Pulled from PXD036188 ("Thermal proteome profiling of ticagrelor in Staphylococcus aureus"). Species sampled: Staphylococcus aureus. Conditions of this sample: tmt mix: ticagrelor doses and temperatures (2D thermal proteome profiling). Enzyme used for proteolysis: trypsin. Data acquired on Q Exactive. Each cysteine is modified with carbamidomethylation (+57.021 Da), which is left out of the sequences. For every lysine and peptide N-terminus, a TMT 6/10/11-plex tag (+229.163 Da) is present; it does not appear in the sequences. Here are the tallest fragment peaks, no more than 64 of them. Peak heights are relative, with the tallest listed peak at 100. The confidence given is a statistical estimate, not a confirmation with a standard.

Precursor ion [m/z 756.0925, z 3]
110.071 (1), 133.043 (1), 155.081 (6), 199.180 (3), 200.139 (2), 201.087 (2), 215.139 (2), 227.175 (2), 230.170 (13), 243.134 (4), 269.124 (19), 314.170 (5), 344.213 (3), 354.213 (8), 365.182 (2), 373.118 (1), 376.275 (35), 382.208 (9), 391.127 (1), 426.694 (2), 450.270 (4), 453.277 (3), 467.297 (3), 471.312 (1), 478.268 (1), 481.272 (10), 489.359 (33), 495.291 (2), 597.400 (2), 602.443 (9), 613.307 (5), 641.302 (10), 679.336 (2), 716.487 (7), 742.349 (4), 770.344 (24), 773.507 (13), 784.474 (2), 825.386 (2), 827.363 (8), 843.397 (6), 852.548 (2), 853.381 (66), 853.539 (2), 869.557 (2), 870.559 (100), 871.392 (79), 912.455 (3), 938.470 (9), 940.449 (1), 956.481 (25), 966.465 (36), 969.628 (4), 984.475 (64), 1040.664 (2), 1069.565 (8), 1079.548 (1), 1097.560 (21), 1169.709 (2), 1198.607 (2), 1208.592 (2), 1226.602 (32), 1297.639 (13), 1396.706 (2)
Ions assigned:
376.275: y1 +K
489.359: y2 +L
602.443: y3 +L
716.487: y4 +N
773.507: y5 +G
870.559: y6 +P
969.628: y7 +V
1040.664: y8 +A
1169.709: y9 +E
344.213: b1 +N
481.272: b2 +H
641.302: b3 +C
770.344: b4 +E
871.392: b5 +T
984.475: b6 +L
1097.560: b7 +I
1226.602: b8 +E
1297.639: b9 +A
1396.706: b10 +V
853.539: y6-NH3
853.381: b5-H2O
966.465: b6-H2O
1079.548: b7-H2O
1208.592: b8-H2O
453.277: a2
613.307: a3
742.349: a4
843.397: a5
956.481: a6
1069.565: a7
1198.607: a8
155.081: internal PG
199.180: internal LI-CO
201.087: internal EA
215.139: internal TL
227.175: internal LI
243.134: internal IE
269.124: internal PGN
314.170: internal IEA
373.118: internal CET-H2O
382.208: internal PGNL
391.127: internal CET
495.291: internal PGNLL
110.071: immonium H
133.043: immonium C(cam)
230.170: tag ion
Proposed sequence: NHCETLIEAVPGNLLK - 0.99
Elemental formula: C94[13C]8H170N24[15N]2O29S | Stretches of unproven order: none